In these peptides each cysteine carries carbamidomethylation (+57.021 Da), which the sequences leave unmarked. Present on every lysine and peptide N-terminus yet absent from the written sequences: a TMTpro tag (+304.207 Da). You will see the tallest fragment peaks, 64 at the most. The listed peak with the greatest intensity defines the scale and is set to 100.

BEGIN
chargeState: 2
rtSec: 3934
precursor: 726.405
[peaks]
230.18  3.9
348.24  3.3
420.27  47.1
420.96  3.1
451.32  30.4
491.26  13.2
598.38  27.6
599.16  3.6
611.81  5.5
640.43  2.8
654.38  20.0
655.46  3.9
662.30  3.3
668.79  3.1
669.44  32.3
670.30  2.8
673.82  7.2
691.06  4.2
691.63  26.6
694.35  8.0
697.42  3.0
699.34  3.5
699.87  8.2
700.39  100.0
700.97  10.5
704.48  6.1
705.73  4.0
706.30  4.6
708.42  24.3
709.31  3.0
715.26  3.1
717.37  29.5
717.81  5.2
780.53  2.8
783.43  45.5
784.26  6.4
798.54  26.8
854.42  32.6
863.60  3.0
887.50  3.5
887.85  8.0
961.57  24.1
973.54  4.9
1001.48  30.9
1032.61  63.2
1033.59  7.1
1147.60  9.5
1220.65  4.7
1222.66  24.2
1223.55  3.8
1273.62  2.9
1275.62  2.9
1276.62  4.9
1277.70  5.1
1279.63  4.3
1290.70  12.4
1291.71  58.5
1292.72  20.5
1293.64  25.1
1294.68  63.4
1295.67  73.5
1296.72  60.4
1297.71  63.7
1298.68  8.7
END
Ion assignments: 451.32 y1+, 598.38 y2+, 669.44 y3+, 798.54 y4+, 961.57 y5+, 1032.61 y6+, 420.27 b1+, 491.26 b2+, 654.38 b3+, 783.43 b4+, 854.42 b5+, 1001.48 b6+, 780.53 y4-H2O+, 973.54 a6+, 717.37 prec-H2O++, 655.46 b3+ isotope, 670.30 y3+ isotope, 784.26 b4+ isotope, 1033.59 y6+ isotope
Leading candidate: DAYEAFK
P(correct): 99%
Modifications: only the fixed ones
Intensity explained: 39%
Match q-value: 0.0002
From protein: Uncharacterized protein (KY5_6299c, A0A291QIG5)
Stretches of unproven order: none

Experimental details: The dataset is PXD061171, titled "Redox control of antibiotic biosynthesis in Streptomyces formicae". Sample origin: Streptomyces formicae. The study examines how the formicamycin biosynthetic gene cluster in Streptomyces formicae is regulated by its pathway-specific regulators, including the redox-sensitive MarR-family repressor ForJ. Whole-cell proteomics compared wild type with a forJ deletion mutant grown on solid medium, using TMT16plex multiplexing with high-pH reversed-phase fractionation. Recorded for this sample: material: whole-cell biomass; medium: SFM agar; time: 5 days growth. Enzymatic digestion was performed using trypsin. The fragmentation method was CID, and the measurements were made on Orbitrap Eclipse. Expect fragment mass errors of up to 0.5 m/z.